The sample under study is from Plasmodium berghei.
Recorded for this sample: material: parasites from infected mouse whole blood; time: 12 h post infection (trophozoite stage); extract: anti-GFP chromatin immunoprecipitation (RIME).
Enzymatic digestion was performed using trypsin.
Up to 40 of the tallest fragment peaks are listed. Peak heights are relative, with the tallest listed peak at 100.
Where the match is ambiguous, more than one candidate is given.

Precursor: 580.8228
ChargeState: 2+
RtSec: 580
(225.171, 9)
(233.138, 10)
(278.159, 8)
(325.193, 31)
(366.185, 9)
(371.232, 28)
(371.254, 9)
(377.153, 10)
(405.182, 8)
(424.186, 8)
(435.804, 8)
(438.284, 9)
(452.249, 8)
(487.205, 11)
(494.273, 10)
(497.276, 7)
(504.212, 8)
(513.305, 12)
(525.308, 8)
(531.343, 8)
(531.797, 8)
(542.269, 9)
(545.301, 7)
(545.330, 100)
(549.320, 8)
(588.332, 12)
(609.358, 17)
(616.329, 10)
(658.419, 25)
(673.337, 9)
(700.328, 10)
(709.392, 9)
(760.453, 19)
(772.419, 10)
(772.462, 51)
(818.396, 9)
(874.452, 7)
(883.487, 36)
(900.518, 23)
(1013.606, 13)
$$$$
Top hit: M[Oxidation]LQNIGVELK (99%)
Modified residues: oxidation on M1
Formula: C50H89N13O16S
Share of listed intensity explained: 47%
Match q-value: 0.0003
Precursor neutral mass: 1159.631 Da
Order taken from the database: V7-K10
Identified fragments:
371.23 y3-H2O
545.33 y5
658.42 y6
673.34 b6
772.46 y7
883.49 y8-NH3
900.52 y8
1013.61 y9